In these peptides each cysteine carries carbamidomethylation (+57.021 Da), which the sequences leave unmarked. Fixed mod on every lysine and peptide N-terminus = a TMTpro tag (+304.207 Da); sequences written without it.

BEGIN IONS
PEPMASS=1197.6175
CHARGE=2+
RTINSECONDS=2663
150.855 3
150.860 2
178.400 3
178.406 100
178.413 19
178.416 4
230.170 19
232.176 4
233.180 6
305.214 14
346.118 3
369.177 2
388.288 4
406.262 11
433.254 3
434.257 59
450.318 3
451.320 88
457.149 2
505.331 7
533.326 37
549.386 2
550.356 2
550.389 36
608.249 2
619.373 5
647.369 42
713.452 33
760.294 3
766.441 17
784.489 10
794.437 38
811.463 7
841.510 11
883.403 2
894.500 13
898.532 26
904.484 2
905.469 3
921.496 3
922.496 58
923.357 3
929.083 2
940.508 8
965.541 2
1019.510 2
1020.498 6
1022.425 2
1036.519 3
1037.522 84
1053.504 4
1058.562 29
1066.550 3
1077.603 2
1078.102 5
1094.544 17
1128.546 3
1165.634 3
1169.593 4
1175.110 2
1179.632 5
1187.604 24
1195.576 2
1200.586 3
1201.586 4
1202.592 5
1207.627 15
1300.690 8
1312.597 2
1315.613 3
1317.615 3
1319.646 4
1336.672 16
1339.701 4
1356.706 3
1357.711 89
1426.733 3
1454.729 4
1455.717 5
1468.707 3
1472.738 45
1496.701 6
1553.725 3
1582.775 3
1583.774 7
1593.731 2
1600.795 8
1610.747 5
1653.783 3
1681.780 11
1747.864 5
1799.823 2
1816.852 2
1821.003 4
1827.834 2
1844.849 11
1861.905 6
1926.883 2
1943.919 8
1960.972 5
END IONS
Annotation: {"y1": 451.320, "y8": 1187.604, "y9": 1300.690, "y10": 1357.711, "y11": 1472.738, "y12": 1600.795, "y13": 1747.864, "y14": 1861.905, "y15": 1960.972, "b1": 434.257, "b2": 533.326, "b3": 647.369, "b4": 794.437, "b5": 922.496, "b6": 1037.522, "b7": 1094.544, "b8": 1207.627, "b15": 1943.919, "y8-H2O": 1169.593, "y10-H2O": 1339.701, "y11-H2O": 1454.729, "y11-NH3": 1455.717, "y12-H2O": 1582.775, "y12-NH3": 1583.774, "b5-H2O": 904.484, "b5-NH3": 905.469, "b6-H2O": 1019.510, "b6-NH3": 1020.498, "b15-NH3": 1926.883, "a1": 406.262, "a2": 505.331, "a3": 619.373, "a4": 766.441, "a5": 894.500, "a7": 1066.550, "a8": 1179.632, "int CGGA": 346.118, "whole tag": 305.214}
Best hit: EVNFQDGIDCGGAYIK
Match probability: 75%
Alternatives: EVNFQDGIDCGAGYIK, 20%
These differ by one swap of neighbours.

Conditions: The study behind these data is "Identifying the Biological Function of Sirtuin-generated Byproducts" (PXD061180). This sample is of Homo sapiens origin. Sample conditions: strain: HCT116; material: cell lysate; extract: soluble fraction after 48-58 °C heat gradient; multiplexed treatments: water control, O-acetyl-ADP-ribose, ADP-ribose, nicotinamide, NAD, AMP (1 mM each). The peptides result from digestion with trypsin. Instrument: Orbitrap Fusion Lumos (fragmentation by HCD).